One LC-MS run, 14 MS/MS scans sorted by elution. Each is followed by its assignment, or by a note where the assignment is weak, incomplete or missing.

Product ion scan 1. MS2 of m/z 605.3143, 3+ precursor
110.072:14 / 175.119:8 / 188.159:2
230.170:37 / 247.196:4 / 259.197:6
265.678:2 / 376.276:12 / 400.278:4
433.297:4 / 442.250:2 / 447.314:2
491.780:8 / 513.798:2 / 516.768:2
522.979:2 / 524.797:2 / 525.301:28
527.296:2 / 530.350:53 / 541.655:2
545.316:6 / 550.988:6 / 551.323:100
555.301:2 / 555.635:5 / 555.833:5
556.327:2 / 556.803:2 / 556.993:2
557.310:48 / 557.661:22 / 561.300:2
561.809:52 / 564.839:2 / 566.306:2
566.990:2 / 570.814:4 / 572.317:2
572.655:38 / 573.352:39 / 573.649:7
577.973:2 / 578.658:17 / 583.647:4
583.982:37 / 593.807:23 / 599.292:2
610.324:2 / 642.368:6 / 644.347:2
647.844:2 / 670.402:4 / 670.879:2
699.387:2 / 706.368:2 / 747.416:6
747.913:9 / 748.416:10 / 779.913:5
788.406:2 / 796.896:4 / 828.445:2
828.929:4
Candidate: [+229.1629]-M[+15.9949]ELSPSRAS[+79.9663]PGK[+229.1629], fair; else [+229.1629]-M[+15.9949]ELSPS[+79.9663]RASPGK[+229.1629], speculative
Peak identities for the first candidate:
- 230.17: intact tag
- 265.68: y3(2+)
- 376.28: y1
- 433.30: y2
- 442.25: b2-CH4SO
- 530.35: y3
- 572.66: p-H3PO4(3+)
- 583.98: p-CH4SO(3+)
- 593.81: b9-H3PO4(2+)
- 642.37: b4-CH4SO
- 670.40: y5-H3PO4
- 706.37: b4

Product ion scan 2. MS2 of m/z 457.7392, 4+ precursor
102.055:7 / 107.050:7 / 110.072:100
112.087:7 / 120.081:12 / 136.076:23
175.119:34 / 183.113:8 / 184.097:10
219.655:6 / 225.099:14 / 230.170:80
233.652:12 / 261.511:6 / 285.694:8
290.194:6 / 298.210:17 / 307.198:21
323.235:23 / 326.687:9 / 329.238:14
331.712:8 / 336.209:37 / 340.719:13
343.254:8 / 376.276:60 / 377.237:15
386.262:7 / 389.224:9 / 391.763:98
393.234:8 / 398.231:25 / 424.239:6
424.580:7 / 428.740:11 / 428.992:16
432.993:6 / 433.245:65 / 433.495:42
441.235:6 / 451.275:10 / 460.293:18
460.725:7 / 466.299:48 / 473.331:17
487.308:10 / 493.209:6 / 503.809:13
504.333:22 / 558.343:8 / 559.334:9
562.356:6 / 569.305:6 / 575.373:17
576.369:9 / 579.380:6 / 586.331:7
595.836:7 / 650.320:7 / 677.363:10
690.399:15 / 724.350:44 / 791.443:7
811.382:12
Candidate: [+229.1629]-FYS[+79.9663]DSHHLK[+229.1629]R, firm
Share of listed intensity explained: 57%
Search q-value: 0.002
Peak identities:
- 110.07: H immonium
- 112.09: R-NH3 immonium
- 120.08: F immonium
- 136.08: Y immonium
- 175.12: y1
- 225.10: int. SH
- 230.17: intact tag
- 261.51: y4(3+)
- 307.20: y5(3+)
- 323.24: y3(2+)
- 336.21: y6(3+)
- 377.24: b1
- 391.76: y4(2+)
- 433.25: p-H3PO4(4+)
- 433.50: p-H3PO4(4+) M+1
- 460.29: y5(2+)
- 503.81: y6(2+)
- 595.84: y8-H3PO4(2+)
- 677.36: y9-H3PO4(2+)
- 724.35: b4-H3PO4
- 811.38: b5-H3PO4

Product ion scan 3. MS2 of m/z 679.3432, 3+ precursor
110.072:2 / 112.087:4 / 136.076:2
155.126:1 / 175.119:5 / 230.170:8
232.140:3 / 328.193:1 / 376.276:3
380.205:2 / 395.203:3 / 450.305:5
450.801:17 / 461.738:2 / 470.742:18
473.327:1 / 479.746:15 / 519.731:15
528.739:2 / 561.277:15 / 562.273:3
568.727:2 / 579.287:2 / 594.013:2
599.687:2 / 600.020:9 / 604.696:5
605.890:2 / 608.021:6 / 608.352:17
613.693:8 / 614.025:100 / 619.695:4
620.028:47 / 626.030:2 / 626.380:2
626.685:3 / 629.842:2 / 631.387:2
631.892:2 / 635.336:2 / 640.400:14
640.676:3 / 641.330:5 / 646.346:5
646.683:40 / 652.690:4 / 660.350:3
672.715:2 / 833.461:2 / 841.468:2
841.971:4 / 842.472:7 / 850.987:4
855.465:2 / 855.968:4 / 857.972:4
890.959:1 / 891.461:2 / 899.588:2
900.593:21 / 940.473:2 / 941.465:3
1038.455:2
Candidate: [+229.1629]-VK[+229.1629]VDGPRS[+79.9663]PS[+79.9663]YGR, firm
Share of listed intensity explained: 32%
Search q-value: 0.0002
Peak identities:
- 112.09: R-NH3 immonium
- 136.08: Y immonium
- 175.12: y1
- 230.17: intact tag
- 232.14: y2
- 395.20: y3
- 450.80: b4(2+)
- 519.73: y9-H3PO4(2+)
- 561.28: y5-H3PO4
- 568.73: y9(2+)
- 605.89: b7(2+)
- 640.40: b8-H3PO4(2+)
- 646.68: p-H3PO4(3+)
- 900.59: b4
- 1038.46: y9-H3PO4

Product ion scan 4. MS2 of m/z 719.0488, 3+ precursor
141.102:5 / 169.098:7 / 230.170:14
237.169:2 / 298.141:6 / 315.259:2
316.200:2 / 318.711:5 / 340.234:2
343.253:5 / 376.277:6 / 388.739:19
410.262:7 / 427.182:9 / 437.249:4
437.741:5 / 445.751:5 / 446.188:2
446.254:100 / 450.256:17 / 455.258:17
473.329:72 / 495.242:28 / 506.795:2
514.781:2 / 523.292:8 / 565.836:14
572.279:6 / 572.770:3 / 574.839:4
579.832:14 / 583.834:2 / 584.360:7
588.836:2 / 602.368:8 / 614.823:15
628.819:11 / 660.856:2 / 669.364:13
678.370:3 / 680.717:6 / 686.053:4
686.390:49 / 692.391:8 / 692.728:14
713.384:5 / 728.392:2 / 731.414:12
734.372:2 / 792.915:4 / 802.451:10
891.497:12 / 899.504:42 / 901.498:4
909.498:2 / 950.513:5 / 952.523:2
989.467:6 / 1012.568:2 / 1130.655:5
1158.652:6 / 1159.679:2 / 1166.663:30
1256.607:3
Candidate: [+229.1629]-IHRAS[+79.9663]DPGLPAEEPK[+229.1629], firm
Share of listed intensity explained: 76%
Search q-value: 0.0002
Peak identities:
- 141.10: int. PA-CO
- 169.10: int. PA
- 230.17: intact tag
- 237.17: y2(2+)
- 298.14: int. PAE
- 315.26: a1
- 318.71: b3(2+)
- 343.25: b1
- 376.28: y1
- 388.74: b5-H3PO4(2+)
- 427.18: int. PAEE
- 446.25: b6-H3PO4(2+)
- 450.26: y6(2+)
- 473.33: y2
- 495.24: b6(2+)
- 506.80: y7(2+)
- 523.29: b8-H3PO4(2+)
- 572.28: b8(2+)
- 579.83: b9-H3PO4(2+)
- 583.83: y9(2+)
- 584.36: y3-H2O
- 602.37: y3
- 628.82: b9(2+)
- 686.39: p-H3PO4(3+)
- 728.39: b12-H3PO4(2+)
- 731.41: y4
- 792.92: b13-H3PO4(2+)
- 802.45: y5
- 891.50: b6-H3PO4
- 899.50: y6
- 1158.65: b9-H3PO4
- 1166.66: y9

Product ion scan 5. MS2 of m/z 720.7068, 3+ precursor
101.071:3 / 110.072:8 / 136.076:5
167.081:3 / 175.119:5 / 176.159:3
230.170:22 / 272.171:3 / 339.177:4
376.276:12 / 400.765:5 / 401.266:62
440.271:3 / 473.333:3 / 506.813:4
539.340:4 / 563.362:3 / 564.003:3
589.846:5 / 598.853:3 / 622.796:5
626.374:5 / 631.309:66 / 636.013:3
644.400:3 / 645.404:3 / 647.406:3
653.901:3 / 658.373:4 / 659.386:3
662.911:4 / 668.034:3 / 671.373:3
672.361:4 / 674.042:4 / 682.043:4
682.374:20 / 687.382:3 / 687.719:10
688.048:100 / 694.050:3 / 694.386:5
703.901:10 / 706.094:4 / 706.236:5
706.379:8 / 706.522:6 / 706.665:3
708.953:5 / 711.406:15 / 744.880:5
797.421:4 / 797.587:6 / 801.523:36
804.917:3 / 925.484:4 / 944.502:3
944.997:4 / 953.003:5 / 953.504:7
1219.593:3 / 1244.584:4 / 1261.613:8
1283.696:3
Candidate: [+229.1629]-K[+229.1629]VDPNLMENRYS[+79.9663]R, good
Share of listed intensity explained: 54%
Peak identities:
- 136.08: Y immonium
- 175.12: y1
- 230.17: intact tag
- 339.18: y5-H3PO4(2+)
- 401.27: b3(2+)
- 506.81: b5(2+)
- 631.31: y10-H3PO4(2+)
- 688.05: p-H3PO4(3+)
- 801.52: b3
- 1261.61: y10-H3PO4

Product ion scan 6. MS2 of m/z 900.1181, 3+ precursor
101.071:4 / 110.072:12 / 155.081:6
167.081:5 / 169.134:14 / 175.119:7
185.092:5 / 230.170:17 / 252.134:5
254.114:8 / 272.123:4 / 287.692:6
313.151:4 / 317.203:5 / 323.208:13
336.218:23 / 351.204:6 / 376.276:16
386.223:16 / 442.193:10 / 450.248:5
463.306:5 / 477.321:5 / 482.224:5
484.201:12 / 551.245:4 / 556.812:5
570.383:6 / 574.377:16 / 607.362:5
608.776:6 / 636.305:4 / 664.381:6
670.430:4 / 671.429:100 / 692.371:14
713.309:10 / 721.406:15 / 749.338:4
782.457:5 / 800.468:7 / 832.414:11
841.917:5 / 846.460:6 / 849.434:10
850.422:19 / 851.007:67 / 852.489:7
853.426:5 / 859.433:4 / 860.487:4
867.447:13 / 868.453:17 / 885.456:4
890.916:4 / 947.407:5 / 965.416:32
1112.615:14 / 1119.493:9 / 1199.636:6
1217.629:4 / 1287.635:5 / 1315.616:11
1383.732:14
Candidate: [+229.1629]-SS[+79.9663]PPATDPGPVPSSPSQEPPTK[+229.1629], firm
Share of listed intensity explained: 58%
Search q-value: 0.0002
Peak identities:
- 101.07: Q immonium
- 155.08: int. PG
- 167.08: int. PS-H2O
- 185.09: int. PS
- 230.17: intact tag
- 252.13: int. PGP
- 254.11: int. PSS-H2O
- 272.12: int. PSS
- 287.69: y3(2+)
- 313.15: int. PSQ
- 317.20: b1
- 336.22: y4(2+)
- 351.20: int. PGPV
- 376.28: y1
- 386.22: b2-H3PO4
- 442.19: int. PSQE
- 477.32: y2
- 482.22: int. PPATD
- 484.20: b2
- 556.81: y8(2+)
- 574.38: y3
- 671.43: y4
- 692.37: y11(2+)
- 749.34: b5
- 782.46: y5-H2O
- 800.47: y5
- 947.41: b7-H2O
- 965.42: b7
- 1112.62: y8
- 1119.49: b9
- 1199.64: y9
- 1217.63: b11-H3PO4
- 1315.62: b11
- 1383.73: y11

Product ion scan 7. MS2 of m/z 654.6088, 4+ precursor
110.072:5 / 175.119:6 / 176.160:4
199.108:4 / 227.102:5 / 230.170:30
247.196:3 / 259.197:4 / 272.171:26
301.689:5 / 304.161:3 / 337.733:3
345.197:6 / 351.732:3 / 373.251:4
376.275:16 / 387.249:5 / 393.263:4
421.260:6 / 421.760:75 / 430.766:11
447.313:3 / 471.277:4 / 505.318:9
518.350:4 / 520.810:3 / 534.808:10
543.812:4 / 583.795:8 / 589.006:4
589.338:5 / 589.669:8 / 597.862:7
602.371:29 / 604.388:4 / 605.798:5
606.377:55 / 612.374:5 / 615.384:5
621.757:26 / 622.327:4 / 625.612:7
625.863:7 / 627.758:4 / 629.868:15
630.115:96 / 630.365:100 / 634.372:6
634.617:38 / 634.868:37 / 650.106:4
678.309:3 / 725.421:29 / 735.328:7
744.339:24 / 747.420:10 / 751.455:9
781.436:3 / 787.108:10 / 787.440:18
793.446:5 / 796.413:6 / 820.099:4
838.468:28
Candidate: [+229.1629]-DK[+229.1629]AS[+79.9663]PEPEK[+229.1629]DFVEK[+229.1629], firm
Share of listed intensity explained: 49%
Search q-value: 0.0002
Peak identities:
- 230.17: intact tag
- 345.20: b1
- 351.73: b2(2+)
- 376.28: y1
- 387.25: b3(2+)
- 421.76: b4-H3PO4(2+)
- 505.32: y2
- 534.81: b6-H3PO4(2+)
- 583.80: b6(2+)
- 604.39: y3
- 612.37: y6(2+)
- 622.33: b10(3+)
- 630.12: p-H3PO4(4+)
- 630.37: p-H3PO4(4+) M+1
- 650.11: p-H2O(4+)
- 725.42: y8(2+)
- 751.46: y4
- 781.44: y9-NH3(2+)
- 838.47: y10(2+)

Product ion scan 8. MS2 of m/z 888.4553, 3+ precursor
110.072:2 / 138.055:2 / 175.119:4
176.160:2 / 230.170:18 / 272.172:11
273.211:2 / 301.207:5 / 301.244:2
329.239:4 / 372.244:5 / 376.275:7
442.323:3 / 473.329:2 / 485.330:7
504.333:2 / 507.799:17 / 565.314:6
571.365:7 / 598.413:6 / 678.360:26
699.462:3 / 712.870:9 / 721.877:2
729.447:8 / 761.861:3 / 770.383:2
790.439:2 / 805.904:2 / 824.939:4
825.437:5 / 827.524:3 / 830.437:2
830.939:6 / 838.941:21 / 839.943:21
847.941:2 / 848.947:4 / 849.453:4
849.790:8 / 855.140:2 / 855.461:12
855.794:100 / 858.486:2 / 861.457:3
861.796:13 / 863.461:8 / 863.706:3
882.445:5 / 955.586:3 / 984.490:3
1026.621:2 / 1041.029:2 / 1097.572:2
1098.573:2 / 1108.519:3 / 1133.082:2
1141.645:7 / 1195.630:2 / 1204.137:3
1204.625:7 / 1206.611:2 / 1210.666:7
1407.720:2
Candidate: [+229.1629]-AALLTQQADS[+79.9663]PEDREPQQK[+229.1629], firm
Share of listed intensity explained: 60%
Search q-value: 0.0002
Peak identities:
- 230.17: intact tag
- 273.21: a1
- 301.21: b1
- 372.24: b2
- 376.28: y1
- 485.33: b3
- 504.33: y2
- 507.80: y6(2+)
- 565.31: y7(2+)
- 598.41: b4
- 678.36: y9(2+)
- 699.46: b5
- 712.87: y10-H3PO4(2+)
- 729.45: y4
- 761.86: y10(2+)
- 770.38: y11-H3PO4(2+)
- 805.90: y12-H3PO4(2+)
- 827.52: b6
- 855.79: p-H3PO4(3+)
- 858.49: y5
- 882.45: p-H2O(3+)
- 955.59: b7
- 984.49: y15-H3PO4(2+)
- 1026.62: b8
- 1041.03: y16-H3PO4(2+)
- 1097.57: y17-H3PO4(2+)
- 1133.08: y18-H3PO4(2+)
- 1141.65: b9
- 1210.67: b10-H3PO4

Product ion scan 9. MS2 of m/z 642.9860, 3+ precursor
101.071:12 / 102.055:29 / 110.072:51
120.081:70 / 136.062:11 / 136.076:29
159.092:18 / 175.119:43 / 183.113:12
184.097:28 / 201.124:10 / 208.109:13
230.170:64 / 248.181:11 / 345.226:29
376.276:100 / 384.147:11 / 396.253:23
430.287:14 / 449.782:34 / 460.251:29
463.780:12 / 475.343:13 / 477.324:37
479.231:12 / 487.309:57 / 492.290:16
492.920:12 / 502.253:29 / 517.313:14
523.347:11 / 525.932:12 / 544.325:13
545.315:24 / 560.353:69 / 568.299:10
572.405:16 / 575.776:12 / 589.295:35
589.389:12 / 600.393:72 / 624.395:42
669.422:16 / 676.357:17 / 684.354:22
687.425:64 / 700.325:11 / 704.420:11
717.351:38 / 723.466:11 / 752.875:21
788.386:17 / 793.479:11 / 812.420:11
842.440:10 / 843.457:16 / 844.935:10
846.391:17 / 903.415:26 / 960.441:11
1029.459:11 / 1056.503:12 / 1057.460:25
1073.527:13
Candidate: [+229.1629]-SLGLSLS[+79.9663]GGEQEDAVR, firm
Share of listed intensity explained: 36%
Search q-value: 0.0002
Peak identities:
- 101.07: Q immonium
- 102.06: E immonium
- 175.12: y1
- 230.17: intact tag
- 345.23: y3
- 430.29: b2
- 460.25: y4
- 487.31: b3
- 589.30: y5
- 600.39: b4
- 687.43: b5
- 700.33: y6-NH3
- 717.35: y6
- 846.39: y7
- 903.42: y8
- 960.44: y9
- 1029.46: y10-H3PO4

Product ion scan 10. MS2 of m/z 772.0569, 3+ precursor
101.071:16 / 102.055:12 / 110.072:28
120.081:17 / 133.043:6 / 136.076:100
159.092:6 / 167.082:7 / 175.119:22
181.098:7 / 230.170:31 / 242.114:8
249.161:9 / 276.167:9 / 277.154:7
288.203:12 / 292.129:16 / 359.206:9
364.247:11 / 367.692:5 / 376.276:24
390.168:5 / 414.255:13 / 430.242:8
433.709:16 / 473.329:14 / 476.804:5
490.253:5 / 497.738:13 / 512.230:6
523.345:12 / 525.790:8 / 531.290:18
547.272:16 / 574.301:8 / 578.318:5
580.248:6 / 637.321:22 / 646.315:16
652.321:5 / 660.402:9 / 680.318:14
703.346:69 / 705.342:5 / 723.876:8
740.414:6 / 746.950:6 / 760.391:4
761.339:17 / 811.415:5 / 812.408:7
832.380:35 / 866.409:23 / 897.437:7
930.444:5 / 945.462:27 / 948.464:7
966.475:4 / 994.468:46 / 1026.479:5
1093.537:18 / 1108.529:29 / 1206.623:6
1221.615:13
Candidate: [+229.1629]-AEGSEYQVLYIADDNEIR, good
Share of listed intensity explained: 59%
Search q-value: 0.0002
Peak identities:
- 101.07: Q immonium
- 102.06: E immonium
- 136.08: Y immonium
- 175.12: y1
- 230.17: intact tag
- 249.16: int. LY-CO
- 277.15: int. LY
- 288.20: y2
- 292.13: int. YQ
- 531.29: y4
- 574.30: b4
- 646.32: y5
- 703.35: b5
- 761.34: y6
- 832.38: y7
- 866.41: b6
- 945.46: y8
- 966.48: a7
- 994.47: b7
- 1093.54: b8
- 1108.53: y9
- 1206.62: b9
- 1221.62: y10

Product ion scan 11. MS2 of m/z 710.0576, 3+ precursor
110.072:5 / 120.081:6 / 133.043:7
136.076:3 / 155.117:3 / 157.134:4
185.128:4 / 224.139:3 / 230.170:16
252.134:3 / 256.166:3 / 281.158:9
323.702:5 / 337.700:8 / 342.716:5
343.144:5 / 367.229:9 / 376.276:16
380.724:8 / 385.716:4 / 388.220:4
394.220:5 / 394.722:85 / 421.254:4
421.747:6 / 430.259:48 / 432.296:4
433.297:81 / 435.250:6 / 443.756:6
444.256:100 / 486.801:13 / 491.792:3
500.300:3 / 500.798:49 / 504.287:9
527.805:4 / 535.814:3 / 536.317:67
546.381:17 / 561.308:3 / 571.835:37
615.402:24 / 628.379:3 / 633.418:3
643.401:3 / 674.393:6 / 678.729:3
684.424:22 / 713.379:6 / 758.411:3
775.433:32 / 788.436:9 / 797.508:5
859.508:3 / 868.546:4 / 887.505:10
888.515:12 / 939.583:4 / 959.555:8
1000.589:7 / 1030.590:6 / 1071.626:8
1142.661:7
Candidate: [+229.1629]-HHGLNVLAALC[+57.0215]S[+79.9663]IGK[+229.1629], firm
Share of listed intensity explained: 80%
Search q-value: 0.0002
Peak identities:
- 110.07: H immonium
- 133.04: C(cam) immonium
- 157.13: int. LA-CO
- 185.13: int. LA
- 230.17: intact tag
- 256.17: int. LAA
- 281.16: b3(2+)
- 337.70: b4(2+)
- 367.23: b1
- 376.28: y1
- 385.72: b5-H2O(2+)
- 388.22: y5-H3PO4(2+)
- 394.72: b5(2+)
- 433.30: y2
- 435.25: b6-H2O(2+)
- 444.26: b6(2+)
- 491.79: b7-H2O(2+)
- 500.80: b7(2+)
- 504.29: b2
- 527.81: b8-NH3(2+)
- 536.32: b8(2+)
- 546.38: y3
- 561.31: b3
- 571.84: b9(2+)
- 615.40: y4-H3PO4
- 628.38: b10(2+)
- 674.39: b4
- 713.38: y4
- 775.43: y5-H3PO4
- 788.44: b5
- 859.51: a6
- 887.51: b6
- 888.52: y6-H3PO4
- 959.56: y7-H3PO4
- 1000.59: b7
- 1030.59: y8-H3PO4
- 1071.63: b8
- 1142.66: b9

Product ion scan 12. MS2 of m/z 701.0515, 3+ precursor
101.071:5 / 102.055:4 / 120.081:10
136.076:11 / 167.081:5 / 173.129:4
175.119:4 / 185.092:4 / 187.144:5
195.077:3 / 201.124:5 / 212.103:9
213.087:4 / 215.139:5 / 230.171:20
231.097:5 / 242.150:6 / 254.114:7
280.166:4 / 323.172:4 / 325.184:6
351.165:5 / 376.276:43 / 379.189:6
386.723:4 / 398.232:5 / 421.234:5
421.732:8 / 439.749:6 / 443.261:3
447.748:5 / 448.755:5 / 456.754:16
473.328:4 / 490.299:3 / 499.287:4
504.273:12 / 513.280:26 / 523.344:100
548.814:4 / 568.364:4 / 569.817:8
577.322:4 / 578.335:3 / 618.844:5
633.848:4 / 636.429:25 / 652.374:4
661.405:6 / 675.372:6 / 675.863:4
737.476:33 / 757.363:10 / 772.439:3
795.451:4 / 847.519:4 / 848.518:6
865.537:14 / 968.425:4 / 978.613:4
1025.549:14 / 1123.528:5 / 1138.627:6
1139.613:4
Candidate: [+42.0106]-AAS[+79.9663]PSK[+229.1629]TEIQTIFK[+229.1629], good
Share of listed intensity explained: 67%
Peak identities:
- 101.07: Q immonium
- 102.06: E immonium
- 120.08: F immonium
- 167.08: b2-H2O
- 185.09: b2
- 187.14: int. TI-CO
- 213.09: int. TE-H2O
- 215.14: int. TI
- 230.17: intact tag
- 231.10: int. TE
- 242.15: int. IQ
- 254.11: b3-H3PO4
- 351.17: b4-H3PO4
- 376.28: y1
- 398.23: b6-H3PO4(2+)
- 448.76: b7-H3PO4(2+)
- 513.28: b8-H3PO4(2+)
- 523.34: y2
- 569.82: b9-H3PO4(2+)
- 633.85: b10-H3PO4(2+)
- 636.43: y3
- 737.48: y4
- 772.44: int. PSK[+229.1629]TE
- 795.45: b6-H3PO4
- 847.52: y5-H2O
- 865.54: y5
- 978.61: y6
- 1025.55: b8-H3PO4
- 1123.53: b8
- 1138.63: b9-H3PO4

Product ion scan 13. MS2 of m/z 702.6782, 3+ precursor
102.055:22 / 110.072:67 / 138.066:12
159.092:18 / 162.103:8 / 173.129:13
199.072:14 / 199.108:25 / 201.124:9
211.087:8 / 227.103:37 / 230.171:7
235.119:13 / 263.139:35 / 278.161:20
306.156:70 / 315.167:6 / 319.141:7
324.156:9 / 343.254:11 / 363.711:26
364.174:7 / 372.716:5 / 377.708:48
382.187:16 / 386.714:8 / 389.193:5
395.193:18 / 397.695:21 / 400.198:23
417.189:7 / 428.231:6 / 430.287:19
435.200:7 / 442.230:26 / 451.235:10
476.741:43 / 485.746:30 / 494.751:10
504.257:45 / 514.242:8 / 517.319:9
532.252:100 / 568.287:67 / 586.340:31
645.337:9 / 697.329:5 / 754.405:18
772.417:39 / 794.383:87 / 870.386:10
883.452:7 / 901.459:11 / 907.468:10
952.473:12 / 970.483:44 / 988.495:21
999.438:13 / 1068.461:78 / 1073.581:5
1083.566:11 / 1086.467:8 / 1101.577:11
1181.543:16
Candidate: [+229.1629]-LSSS[+79.9663]WESLLPEPAHPF, good; else [+229.1629]-LSS[+79.9663]SWESLLPEPAHPF, speculative
Share of listed intensity explained: 66%
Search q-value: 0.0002
Peak identities for the first candidate:
- 102.06: E immonium
- 110.07: H immonium
- 159.09: W immonium
- 173.13: int. SL-CO
- 199.11: int. PE-CO
- 201.12: int. SL
- 227.10: int. PE
- 230.17: intact tag
- 235.12: int. HP
- 263.14: y2
- 306.16: int. PAH
- 324.16: int. PEP
- 343.25: b1
- 382.19: y3-H2O
- 395.19: int. PEPA
- 397.70: y7(2+)
- 400.20: y3
- 430.29: b2
- 435.20: int. EPAH
- 517.32: b3
- 532.25: int. PEPAH
- 568.29: y5
- 586.34: b4-H3PO4
- 697.33: y6
- 772.42: b5-H3PO4
- 794.38: y7
- 901.46: b6-H3PO4
- 907.47: y8
- 988.50: b7-H3PO4
- 999.44: b6
- 1068.46: b7-H2O
- 1086.47: b7
- 1101.58: b8-H3PO4
- 1181.54: b8-H2O

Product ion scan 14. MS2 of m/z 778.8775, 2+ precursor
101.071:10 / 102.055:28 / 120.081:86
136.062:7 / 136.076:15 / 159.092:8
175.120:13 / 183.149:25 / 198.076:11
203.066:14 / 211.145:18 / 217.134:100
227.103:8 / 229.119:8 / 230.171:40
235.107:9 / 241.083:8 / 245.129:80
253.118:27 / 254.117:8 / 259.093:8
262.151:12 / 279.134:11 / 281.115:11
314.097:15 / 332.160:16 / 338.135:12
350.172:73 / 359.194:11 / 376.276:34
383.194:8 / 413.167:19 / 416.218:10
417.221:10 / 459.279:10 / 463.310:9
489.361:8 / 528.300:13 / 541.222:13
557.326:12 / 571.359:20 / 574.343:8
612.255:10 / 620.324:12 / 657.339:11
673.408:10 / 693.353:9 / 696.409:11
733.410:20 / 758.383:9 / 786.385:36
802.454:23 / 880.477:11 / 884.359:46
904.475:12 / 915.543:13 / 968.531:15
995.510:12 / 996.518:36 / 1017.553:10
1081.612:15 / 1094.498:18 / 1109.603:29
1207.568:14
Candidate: [+229.1629]-TQS[+79.9663]EEPLLPFS, firm
Share of listed intensity explained: 39%
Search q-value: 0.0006
Peak identities:
- 101.07: Q immonium
- 102.06: E immonium
- 120.08: F immonium
- 230.17: intact tag
- 235.11: y2-H2O
- 253.12: y2
- 332.16: y3-H2O
- 350.17: y3
- 459.28: b2
- 528.30: b3-H3PO4
- 657.34: b4-H3PO4
- 786.39: b5-H3PO4
- 884.36: b5
- 996.52: b7-H3PO4
- 1094.50: b7
- 1109.60: b8-H3PO4

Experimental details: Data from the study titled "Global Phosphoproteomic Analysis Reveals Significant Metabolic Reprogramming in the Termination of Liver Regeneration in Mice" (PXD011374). The biological material was derived from Mus musculus. Experimental condition: material: liver; extract: phosphopeptides (IMAC enrichment). Cleavage enzyme: trypsin. MS instrument: Q Exactive Plus | fragmentation: HCD.